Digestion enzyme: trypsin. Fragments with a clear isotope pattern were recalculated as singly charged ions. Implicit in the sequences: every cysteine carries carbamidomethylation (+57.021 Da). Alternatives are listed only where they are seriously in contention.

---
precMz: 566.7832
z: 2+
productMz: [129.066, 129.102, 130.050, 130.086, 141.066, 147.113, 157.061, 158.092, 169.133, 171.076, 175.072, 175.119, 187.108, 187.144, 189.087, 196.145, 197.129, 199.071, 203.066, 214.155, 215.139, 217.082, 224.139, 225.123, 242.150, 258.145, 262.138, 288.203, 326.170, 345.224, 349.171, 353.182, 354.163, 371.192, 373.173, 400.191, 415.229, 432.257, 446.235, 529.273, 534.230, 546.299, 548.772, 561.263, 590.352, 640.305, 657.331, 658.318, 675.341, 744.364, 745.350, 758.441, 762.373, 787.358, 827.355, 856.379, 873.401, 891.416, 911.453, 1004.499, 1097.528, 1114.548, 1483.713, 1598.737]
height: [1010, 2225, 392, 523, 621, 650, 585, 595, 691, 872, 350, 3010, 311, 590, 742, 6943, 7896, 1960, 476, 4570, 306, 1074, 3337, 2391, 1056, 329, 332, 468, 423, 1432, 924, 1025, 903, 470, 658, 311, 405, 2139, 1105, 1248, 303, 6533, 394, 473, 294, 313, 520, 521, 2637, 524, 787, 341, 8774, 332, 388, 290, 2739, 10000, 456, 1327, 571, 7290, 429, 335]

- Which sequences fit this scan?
  QLESENSGLR (prob. 0.99)

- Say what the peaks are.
  158.092  y1-NH3
175.119  y1
189.087  internal ES-CO
199.071  internal ES-H2O
214.155  a2
217.082  internal ES
224.139  b2-H2O
225.123  b2-NH3
242.150  b2
258.145  internal SGL
288.203  y2
345.224  y3
353.182  b3-H2O
354.163  b3-NH3
371.192  b3
373.173  y7-NH3++
415.229  y4-NH3
432.257  y4
529.273  y5-NH3
546.299  y5
657.331  y6-H2O
658.318  y6-NH3
675.341  y6
744.364  y7-H2O
745.350  y7-NH3
762.373  y7
827.355  b8-H2O
873.401  y8-H2O
891.416  y8
1004.499  y9

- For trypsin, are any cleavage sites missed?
  There are none.

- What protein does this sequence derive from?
  Lamin-C (LOC118270530, A0A2H1V9Y5, Spodoptera frugiperda), residues 76 to 85 (other genes whose proteins hold it: 2).

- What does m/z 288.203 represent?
  m/z 288.203 is labelled y2, which refers to the last 2 residues (LR), charge 1+.